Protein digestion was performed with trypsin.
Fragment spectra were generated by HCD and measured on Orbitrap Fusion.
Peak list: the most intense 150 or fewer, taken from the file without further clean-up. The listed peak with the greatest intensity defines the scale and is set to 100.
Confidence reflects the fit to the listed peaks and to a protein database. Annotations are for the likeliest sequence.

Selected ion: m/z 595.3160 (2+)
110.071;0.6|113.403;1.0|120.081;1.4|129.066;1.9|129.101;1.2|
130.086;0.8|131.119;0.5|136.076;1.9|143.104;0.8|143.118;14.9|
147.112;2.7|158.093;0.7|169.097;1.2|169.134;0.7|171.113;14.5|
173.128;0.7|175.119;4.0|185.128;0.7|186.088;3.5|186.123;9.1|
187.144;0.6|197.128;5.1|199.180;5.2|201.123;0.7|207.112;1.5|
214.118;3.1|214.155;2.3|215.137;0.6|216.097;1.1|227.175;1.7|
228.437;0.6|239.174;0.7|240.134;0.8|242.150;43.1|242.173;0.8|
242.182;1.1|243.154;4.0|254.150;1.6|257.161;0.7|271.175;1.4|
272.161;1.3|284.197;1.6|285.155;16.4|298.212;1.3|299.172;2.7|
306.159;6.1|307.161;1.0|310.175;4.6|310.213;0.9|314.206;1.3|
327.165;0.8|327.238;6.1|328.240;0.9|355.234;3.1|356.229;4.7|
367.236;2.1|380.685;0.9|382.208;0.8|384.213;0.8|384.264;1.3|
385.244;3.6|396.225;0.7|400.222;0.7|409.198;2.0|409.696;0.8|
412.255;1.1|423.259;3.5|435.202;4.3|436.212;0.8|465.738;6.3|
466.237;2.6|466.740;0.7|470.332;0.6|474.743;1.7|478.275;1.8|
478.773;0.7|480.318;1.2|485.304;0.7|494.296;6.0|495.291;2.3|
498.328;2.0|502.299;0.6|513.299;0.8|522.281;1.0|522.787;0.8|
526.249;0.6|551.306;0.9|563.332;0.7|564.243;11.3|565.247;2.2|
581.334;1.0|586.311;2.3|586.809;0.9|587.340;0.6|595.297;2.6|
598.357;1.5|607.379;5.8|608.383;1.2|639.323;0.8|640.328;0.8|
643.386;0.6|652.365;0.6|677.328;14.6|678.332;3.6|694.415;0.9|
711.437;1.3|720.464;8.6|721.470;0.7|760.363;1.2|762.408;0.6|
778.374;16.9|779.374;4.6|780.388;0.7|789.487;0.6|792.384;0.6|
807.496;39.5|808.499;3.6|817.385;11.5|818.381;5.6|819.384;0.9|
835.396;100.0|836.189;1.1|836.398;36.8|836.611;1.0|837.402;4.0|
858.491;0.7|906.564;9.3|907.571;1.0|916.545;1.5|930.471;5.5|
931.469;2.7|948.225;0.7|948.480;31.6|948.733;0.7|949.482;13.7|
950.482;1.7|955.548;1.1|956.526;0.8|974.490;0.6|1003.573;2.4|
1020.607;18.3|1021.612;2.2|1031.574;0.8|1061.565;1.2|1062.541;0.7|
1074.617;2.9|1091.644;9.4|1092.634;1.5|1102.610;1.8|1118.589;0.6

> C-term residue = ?
Arginine, R.

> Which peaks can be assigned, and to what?
129.07 b2, 158.09 y1-17, 175.12 y1, 187.14 int(TL-28), 197.13 int(TL-18), 199.18 int(LL-28), 214.16 a3, 215.14 int(TL), 227.18 int(LL), 242.15 b3, 243.15 b3 M+1, 254.15 int(LGT-18), 272.16 int(LGT), 284.20 int(GLL), 306.16 y2, 307.16 y2 M+1, 327.24 a4, 328.24 a4 M+1, 355.23 b4, 380.69 y6-18(2+), 385.24 int(LLGT), 409.20 y7-18(2+), 409.70 y7-18(2+) M+1, 412.26 b5, 435.20 y3, 465.74 y8-18(2+), 466.24 y8-18(2+) M+1, 466.74 y8-18(2+) M+2, 474.74 y8(2+), 485.30 a6, 495.29 b6-18, 513.30 b6, 522.28 y9-18(2+), 522.79 y9-18(2+) M+1, 564.24 y4, 565.25 y4 M+1, 586.31 precursor-18(2+), 586.81 precursor-18(2+) M+1, 677.33 y5, 678.33 y5 M+1, 760.36 y6-18, 778.37 y6, 779.37 y6 M+1, 817.39 y7-18, 818.38 y7-18 M+1, 819.38 y7-18 M+2, 835.40 y7, 836.40 y7 M+1, 837.40 y7 M+2, 930.47 y8-18, 931.47 y8-18 M+1, 948.48 y8, 949.48 y8 M+1, 950.48 y8 M+2, 1061.57 y9, 1118.59 y10

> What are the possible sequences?
- AGLLGTLEEMR (prob. 0.99)
Looks chimeric with: VANVSLLALYK (2+, m/z 595.86): 147.11 y1, 171.11 b2, 285.16 b3, 310.18 y2, 423.26 y3, 494.30 y4, 607.38 y5, 720.46 y6, 807.50 y7, 906.56 y8, 1020.61 y9, 1091.64 y10